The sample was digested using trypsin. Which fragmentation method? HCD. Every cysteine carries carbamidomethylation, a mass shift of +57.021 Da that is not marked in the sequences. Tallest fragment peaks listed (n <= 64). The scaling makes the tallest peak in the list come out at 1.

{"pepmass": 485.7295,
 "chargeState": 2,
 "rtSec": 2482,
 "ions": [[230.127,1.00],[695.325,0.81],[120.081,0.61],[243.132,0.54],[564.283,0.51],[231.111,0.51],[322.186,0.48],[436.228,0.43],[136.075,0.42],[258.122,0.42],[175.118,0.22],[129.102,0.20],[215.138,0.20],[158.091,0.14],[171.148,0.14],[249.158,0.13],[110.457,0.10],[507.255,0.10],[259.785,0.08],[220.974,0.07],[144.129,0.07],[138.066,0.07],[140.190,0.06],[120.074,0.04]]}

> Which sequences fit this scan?
QFMQNFR
Est. probability: 0.99

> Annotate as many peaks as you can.
- imm(F), 120.081
- y1-NH3+, 158.091
- y1+, 175.118
- b2-H2O+, 258.122
- y2+, 322.186
- y3+, 436.228
- y4+, 564.283
- y5+, 695.325

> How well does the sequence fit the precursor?
The m/z calculates to 485.7318, so the error is -4.8 ppm.

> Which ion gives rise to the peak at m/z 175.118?
It is y1+ at m/z 175.118: the last residue (R), charge 1+.

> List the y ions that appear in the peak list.
y1, y2, y3, y4 and y5.